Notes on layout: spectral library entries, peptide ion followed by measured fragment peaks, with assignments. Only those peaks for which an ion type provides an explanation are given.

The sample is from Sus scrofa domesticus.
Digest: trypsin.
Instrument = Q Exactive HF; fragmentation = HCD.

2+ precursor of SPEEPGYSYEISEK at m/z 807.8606
[
1. 102.055; 180 "E immonium"
2. 129.102; 257 "y1-18"
3. 147.113; 228 "y1"
4. 157.097; 459 "a2"
5. 185.091; 506 "b2"
6. 227.103; 364 "internal PE"
7. 296.125; 431 "b3-18"
8. 314.134; 593 "b3"
9. 356.144; 247 "internal PEE"
10. 363.186; 192 "y3"
11. 405.175; 142 "internal PGYS"
12. 415.179; 149 "a4"
13. 425.164; 126 "b4-18"
14. 443.176; 212 "b4"
15. 476.269; 161 "y4"
16. 586.772; 101 "y10(2+)"
17. 605.315; 142 "y5"
18. 768.373; 154 "y6"
19. 855.398; 161 "y7"
20. 1018.466; 114 "y8"
21. 1075.483; 189 "y9"
22. 1172.543; 999 "y10"
23. 1430.626; 135 "y12"
]
Chance of being right: 99%

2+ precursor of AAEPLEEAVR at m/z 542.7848
[
1. 102.055; 278 "E immonium"
2. 115.087; 345 "a2"
3. 143.081; 380 "b2"
4. 158.093; 84 "y1-17"
5. 175.119; 363 "y1"
6. 345.223; 121 "y3"
7. 407.227; 203 "y7(2+)"
8. 474.267; 159 "y4"
9. 603.309; 367 "y5"
10. 716.391; 235 "y6"
11. 813.446; 999 "y7"
12. 942.491; 94 "y8"
]
Chance of being right: 99%

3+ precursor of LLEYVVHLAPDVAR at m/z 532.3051
[
1. 110.072; 508 "H immonium"
2. 136.076; 288 "Y immonium"
3. 175.119; 319 "y1"
4. 199.181; 999 "a2"
5. 215.140; 92 "internal LE-28"
6. 227.176; 340 "b2"
7. 243.135; 216 "internal LE"
8. 251.151; 181 "internal HL"
9. 265.119; 141 "internal EY-28"
10. 293.114; 309 "internal EY"
11. 345.226; 396 "y3"
12. 392.183; 189 "internal EYV"
13. 406.198; 141 "internal LEY"
14. 439.747; 332 "y8(2+)"
15. 557.303; 441 "y5"
16. 628.341; 846 "y6"
17. 684.870; 115 "y12(2+)"
18. 741.427; 896 "y7"
19. 878.487; 592 "y8"
20. 977.551; 277 "y9"
]
Chance of being right: 99%